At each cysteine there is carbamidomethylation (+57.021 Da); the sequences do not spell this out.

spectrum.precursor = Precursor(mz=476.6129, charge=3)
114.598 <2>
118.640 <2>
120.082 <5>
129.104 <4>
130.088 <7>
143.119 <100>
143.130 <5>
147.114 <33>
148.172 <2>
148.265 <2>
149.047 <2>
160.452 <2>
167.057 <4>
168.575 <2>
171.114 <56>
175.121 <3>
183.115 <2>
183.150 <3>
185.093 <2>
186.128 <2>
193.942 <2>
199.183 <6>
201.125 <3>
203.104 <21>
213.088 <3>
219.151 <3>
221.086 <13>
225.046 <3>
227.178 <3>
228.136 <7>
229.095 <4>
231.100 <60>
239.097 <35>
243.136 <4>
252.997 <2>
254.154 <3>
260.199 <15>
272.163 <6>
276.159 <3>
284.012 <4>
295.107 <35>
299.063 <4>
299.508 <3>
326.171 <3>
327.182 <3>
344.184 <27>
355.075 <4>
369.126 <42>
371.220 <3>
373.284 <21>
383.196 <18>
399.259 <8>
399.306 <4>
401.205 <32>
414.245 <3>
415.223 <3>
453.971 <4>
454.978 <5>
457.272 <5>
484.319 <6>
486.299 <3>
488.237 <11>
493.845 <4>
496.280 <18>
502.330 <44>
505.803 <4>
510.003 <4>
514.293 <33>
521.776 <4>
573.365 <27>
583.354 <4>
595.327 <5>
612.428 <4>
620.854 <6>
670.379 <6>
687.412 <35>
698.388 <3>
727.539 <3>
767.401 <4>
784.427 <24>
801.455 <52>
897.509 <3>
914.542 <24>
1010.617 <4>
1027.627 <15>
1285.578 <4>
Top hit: AVTEILNNAELLK
Confidence: 0.99
Modifications: none
Monoisotopic mass: 1426.8031 Da
Bond coverage: 11 of 12
Taxon: Homo sapiens
Measured neutral mass: 1426.817 Da
Residues whose order the peaks leave open: A1-V2
Interpreted peaks:
- 129.104: y1-H2O
- 130.088: y1-NH3
- 143.119: a2
- 147.114: y1
- 171.114: b2
- 183.115: int VT-H2O
- 199.183: int IL-CO
- 201.125: int VT
- 203.104: int TE-CO
- 213.088: int TE-H2O
- 227.178: int IL
- 228.136: int LN
- 229.095: int NN
- 231.100: int TE
- 243.136: int EI
- 254.154: b3-H2O
- 260.199: y2
- 272.163: b3
- 344.184: int TEI
- 373.284: y3
- 383.196: b4-H2O
- 401.205: b4
- 457.272: int TEIL
- 484.319: y4-H2O
- 486.299: a5
- 496.280: b5-H2O
- 502.330: y4
- 505.803: y9-NH3^2
- 514.293: b5
- 573.365: y5
- 620.854: y11-NH3^2
- 670.379: y6-NH3
- 687.412: y6
- 784.427: y7-NH3
- 801.455: y7
- 897.509: y8-NH3
- 914.542: y8
- 1027.627: y9

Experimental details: The sample is from Homo sapiens. Note that fragmentation was by HCD.